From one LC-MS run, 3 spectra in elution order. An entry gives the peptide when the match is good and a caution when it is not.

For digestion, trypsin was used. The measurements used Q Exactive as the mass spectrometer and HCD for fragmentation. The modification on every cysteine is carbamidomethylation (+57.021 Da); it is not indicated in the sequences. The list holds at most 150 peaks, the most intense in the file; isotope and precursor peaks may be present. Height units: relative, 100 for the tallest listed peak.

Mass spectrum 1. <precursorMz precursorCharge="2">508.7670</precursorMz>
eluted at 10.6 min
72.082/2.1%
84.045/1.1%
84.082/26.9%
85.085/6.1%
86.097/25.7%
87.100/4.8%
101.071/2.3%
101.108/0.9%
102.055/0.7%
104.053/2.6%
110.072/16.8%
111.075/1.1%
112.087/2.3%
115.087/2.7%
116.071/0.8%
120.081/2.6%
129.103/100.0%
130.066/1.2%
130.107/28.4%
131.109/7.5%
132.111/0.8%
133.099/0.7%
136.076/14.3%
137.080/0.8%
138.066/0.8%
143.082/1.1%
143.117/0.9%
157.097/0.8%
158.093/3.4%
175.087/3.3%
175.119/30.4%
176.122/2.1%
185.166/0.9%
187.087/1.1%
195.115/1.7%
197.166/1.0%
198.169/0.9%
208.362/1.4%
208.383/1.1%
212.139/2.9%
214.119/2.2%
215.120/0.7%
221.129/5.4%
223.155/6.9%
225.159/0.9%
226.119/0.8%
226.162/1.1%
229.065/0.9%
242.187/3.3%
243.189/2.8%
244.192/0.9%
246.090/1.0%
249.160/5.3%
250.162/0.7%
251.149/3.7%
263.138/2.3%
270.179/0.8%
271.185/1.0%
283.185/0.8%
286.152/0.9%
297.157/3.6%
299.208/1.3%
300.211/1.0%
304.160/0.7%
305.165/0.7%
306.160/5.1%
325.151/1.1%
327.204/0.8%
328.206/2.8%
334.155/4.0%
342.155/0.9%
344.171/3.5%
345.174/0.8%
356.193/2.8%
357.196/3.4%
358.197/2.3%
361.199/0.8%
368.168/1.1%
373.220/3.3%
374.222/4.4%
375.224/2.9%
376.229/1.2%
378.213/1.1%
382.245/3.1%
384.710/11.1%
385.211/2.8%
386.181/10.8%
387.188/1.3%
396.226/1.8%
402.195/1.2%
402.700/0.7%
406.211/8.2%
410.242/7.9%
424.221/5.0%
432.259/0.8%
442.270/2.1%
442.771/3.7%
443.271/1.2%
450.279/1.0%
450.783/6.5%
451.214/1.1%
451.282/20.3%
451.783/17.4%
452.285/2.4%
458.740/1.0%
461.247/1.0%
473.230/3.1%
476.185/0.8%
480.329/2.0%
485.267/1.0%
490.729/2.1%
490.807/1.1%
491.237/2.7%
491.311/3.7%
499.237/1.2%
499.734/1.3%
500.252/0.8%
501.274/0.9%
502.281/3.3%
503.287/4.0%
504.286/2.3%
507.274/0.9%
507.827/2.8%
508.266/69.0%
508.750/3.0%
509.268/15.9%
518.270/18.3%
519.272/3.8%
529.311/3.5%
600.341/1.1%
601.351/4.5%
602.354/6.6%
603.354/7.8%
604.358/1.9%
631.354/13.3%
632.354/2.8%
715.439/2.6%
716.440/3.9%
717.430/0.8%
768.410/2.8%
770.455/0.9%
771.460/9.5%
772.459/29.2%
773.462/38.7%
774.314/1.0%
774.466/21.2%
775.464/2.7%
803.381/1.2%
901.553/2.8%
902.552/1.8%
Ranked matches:
1. TFHIGGAASR | 0.75
Peak assignments:
mz,ion
86.097,Imm-L/I
87.100,Imm-L/I+i
110.072,Imm-H
111.075,Imm-H+i
112.087,Imm-R-NH3
120.081,Imm-F
158.093,y1-NH3
175.119,y1
176.122,y1+i
221.129,a2
368.168,b3-H2O
384.710,y8²⁺
385.211,y8²⁺+i
386.181,b3
387.188,b3+i
461.247,y5
500.252,precursor-NH3²⁺
518.270,y6
519.272,y6+i
631.354,y7
632.354,y7+i
768.410,y8

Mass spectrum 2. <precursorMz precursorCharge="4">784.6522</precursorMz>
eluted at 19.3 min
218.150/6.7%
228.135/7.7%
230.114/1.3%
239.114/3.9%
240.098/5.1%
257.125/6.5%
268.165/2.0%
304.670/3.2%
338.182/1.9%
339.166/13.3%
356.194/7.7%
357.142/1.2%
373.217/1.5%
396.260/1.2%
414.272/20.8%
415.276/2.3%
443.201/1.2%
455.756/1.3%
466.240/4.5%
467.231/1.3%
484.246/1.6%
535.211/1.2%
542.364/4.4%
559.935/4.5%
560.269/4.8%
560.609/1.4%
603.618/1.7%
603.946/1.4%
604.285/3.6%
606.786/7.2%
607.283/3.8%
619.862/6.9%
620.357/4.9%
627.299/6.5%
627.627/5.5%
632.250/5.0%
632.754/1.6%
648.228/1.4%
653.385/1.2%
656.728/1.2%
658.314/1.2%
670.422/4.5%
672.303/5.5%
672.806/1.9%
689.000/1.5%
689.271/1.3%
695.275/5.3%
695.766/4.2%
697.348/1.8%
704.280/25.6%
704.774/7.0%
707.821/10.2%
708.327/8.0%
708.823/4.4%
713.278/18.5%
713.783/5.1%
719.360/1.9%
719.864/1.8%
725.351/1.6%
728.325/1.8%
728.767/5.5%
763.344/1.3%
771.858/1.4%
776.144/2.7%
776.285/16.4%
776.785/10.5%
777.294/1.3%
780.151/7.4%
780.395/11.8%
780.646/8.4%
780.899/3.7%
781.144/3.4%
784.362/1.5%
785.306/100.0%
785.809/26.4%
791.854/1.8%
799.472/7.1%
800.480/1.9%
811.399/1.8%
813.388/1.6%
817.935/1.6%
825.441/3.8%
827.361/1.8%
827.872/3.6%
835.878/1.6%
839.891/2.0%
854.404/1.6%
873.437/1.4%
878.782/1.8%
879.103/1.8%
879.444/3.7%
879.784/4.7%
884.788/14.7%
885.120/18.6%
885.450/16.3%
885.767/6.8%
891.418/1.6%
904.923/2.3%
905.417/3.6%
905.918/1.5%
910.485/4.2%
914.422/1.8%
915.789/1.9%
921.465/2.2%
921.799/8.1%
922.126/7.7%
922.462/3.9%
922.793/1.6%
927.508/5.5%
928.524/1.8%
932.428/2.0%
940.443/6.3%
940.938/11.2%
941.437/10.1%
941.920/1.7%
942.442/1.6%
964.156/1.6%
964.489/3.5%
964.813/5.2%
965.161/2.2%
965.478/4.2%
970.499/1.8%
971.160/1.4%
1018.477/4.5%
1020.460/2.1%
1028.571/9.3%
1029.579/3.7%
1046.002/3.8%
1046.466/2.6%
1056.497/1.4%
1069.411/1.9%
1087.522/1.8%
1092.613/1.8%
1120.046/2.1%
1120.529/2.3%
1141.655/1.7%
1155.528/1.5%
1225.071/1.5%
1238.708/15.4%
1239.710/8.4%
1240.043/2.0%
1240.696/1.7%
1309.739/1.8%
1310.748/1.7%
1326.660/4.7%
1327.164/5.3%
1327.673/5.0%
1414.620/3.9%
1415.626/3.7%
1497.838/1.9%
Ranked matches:
1. QVQQPVMDRYQQHGMAPLTQEQKPVAK | 0.99
Bond coverage: 16 of 26
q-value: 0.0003
Peak assignments:
mz,ion
218.150,y2
228.135,b2
230.114,internal-TQ
257.125,internal-QQ
268.165,internal-PVA
338.182,b3-H2O
339.166,b3-NH3
356.194,b3
396.260,y4-H2O
414.272,y4
415.276,y4+i
455.756,y8-NH3²⁺
466.240,b4-H2O
467.231,b4-NH3
484.246,b4
542.364,y5
619.862,y11²⁺
653.385,y6-NH3
670.422,y6
697.348,internal-PLTQEQ
780.151,precursor-H2O⁴⁺
780.395,precursor-NH3⁴⁺
780.646,precursor-NH3⁴⁺+i
780.899,precursor-NH3⁴⁺+2i
781.144,precursor-NH3⁴⁺+3i
799.472,y7
800.480,y7+i
811.399,b7
817.935,y15²⁺
839.891,b14-NH3²⁺
873.437,y16-NH3²⁺
884.788,y23³⁺
885.120,y23³⁺+i
885.450,y23³⁺+2i
904.923,b15-H2O²⁺
905.417,b15-NH3²⁺
905.918,b15-NH3²⁺+i
910.485,y8-NH3
927.508,y8
940.443,b16-H2O²⁺
940.938,b16-NH3²⁺
941.437,b16-NH3²⁺+i
1028.571,y9
1029.579,y9+i
1046.002,b18-NH3²⁺
1141.655,y10
1225.071,b21-NH3²⁺
1238.708,y11
1239.710,y11+i
1309.739,y12
1310.748,y12+i
1326.660,y23²⁺
1327.164,y23²⁺+i
1327.673,y23²⁺+2i
1497.838,y14

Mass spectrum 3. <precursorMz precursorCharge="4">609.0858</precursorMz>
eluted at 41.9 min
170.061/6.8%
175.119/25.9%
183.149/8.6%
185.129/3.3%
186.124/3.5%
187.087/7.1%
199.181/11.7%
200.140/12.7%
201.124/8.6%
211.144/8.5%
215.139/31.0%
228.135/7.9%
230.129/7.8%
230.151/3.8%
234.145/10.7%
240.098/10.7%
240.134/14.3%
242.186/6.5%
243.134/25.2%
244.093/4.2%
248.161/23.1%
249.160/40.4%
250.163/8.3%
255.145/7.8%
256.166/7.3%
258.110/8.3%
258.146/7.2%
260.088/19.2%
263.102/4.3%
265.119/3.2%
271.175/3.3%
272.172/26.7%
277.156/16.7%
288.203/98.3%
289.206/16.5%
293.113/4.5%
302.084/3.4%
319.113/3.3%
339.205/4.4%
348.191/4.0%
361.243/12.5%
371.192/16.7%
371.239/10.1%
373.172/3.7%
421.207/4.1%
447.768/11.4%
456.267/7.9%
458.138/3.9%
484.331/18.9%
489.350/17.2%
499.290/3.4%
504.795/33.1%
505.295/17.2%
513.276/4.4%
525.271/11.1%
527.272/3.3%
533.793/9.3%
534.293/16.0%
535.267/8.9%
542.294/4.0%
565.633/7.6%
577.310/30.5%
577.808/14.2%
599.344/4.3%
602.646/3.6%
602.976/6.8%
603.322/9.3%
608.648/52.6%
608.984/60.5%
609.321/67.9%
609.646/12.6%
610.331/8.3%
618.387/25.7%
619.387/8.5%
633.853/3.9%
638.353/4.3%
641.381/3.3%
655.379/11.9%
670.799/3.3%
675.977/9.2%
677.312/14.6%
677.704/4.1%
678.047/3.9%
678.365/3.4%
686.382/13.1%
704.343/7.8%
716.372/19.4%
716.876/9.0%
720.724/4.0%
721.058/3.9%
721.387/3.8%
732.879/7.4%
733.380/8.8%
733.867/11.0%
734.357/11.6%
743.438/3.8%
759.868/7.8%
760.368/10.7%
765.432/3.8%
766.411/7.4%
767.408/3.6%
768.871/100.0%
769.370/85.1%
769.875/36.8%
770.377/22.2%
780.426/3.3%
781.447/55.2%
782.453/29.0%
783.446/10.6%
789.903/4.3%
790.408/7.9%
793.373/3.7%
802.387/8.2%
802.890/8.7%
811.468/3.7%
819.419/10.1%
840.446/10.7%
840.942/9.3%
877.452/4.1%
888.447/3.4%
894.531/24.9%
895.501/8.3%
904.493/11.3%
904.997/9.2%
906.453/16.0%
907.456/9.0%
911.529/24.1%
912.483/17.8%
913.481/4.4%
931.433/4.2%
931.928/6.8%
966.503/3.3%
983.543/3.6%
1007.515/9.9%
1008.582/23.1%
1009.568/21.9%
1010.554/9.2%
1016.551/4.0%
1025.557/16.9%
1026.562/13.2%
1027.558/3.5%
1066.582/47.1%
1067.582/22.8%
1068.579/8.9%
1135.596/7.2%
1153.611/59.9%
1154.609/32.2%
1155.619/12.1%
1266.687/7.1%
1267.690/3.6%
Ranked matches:
1. AALEQLKGLENLSGDLYEKITK | 0.99
Bond coverage: 14 of 21
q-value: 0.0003
Peak assignments:
mz,ion
230.151,y2-H2O
240.134,internal-LSG-H2O
248.161,y2
256.166,b3
258.146,internal-LSG
260.088,internal-SGD
361.243,y3
371.192,internal-LEQ
373.172,internal-LSGD
421.207,internal-YEK
447.768,y7²⁺
499.290,internal-EQLK
513.276,b5
525.271,y9-NH3²⁺
533.793,y9²⁺
534.293,internal-LYEK
577.310,y10²⁺
577.808,y10²⁺+i
618.387,y5
619.387,y5+i
633.853,y11²⁺
781.447,y6
782.453,y6+i
811.468,b8
840.446,y15²⁺
840.942,y15²⁺+i
894.531,y7
895.501,y16-H2O²⁺
904.493,y16²⁺
904.997,y16²⁺+i
1009.568,y8
1016.551,y18-NH3²⁺
1066.582,y9
1067.582,y9+i
1068.579,y9+2i
1135.596,y10-H2O
1153.611,y10
1154.609,y10+i
1155.619,y10+2i
1266.687,y11
1267.690,y11+i